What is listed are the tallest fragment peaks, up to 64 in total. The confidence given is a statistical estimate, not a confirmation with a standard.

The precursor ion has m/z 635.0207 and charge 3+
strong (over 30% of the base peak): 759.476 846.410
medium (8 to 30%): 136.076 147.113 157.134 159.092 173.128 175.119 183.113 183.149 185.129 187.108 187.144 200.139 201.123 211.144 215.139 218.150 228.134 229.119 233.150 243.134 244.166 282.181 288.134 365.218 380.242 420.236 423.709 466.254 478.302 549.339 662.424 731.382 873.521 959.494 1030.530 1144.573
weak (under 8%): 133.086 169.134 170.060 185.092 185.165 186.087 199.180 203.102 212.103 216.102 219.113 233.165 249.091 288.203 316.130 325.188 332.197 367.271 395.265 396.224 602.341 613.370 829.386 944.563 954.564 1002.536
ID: NLRFAEDIANPLALFAK [99%]
Monoisotopic mass: 1902.0363 Da | Error: +2.1 ppm | Share of listed intensity explained: 70% | Bonds covered: 13 of 16 | Source protein: Bisucaberin biosynthesis protein C (bibC, B6EP94) | Taxon: Aliivibrio salmonicida | Observed mass: 1902.040 Da | Order not fixed by the main ion series: N1-L2, R3-A5
Peaks accounted for: y1 = 147.113 | y2 = 218.150 | y3 = 365.218 | y3^2 = 183.113 | y4 = 478.302 | y5 = 549.339 | y6 = 662.424 | y7 = 759.476 | y7^2 = 380.242 | y8 = 873.521 | y9 = 944.563 | b2 = 228.134 | b5 = 602.341 | b6 = 731.382 | b7 = 846.410 | b7^2 = 423.709 | b8 = 959.494 | b9 = 1030.530 | b10 = 1144.573 | y2-17 = 201.123 | b7-17 = 829.386 | a2 = 200.139 | a9 = 1002.536 | int. IA-28 = 157.134 | int. PL-28 = 183.149 | int. IA = 185.129 | int. AN = 186.087 | int. PL = 211.144 | int. NP = 212.103 | int. FA = 219.113 | int. DI = 229.119 | int. PLA = 282.181 | int. NPL = 325.188 | int. ALF = 332.197 | int. PLAL = 395.265 | int. IANP = 396.224 | int. PLALFA = 613.370

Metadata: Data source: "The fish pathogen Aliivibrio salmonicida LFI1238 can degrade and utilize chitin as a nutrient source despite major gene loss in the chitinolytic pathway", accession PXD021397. The sample was taken from Aliivibrio salmonicida LFI1238. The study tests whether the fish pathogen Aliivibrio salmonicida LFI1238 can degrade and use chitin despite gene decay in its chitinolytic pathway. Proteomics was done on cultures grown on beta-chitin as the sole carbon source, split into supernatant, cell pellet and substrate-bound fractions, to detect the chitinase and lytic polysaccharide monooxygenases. Recorded for this sample: strain: LFI1238; medium: minimal medium with 1% beta-chitin as sole carbon source; time: mid-exponential phase. Protein cleavage by trypsin. Spectra were acquired by HCD fragmentation; the instrument was Q Exactive.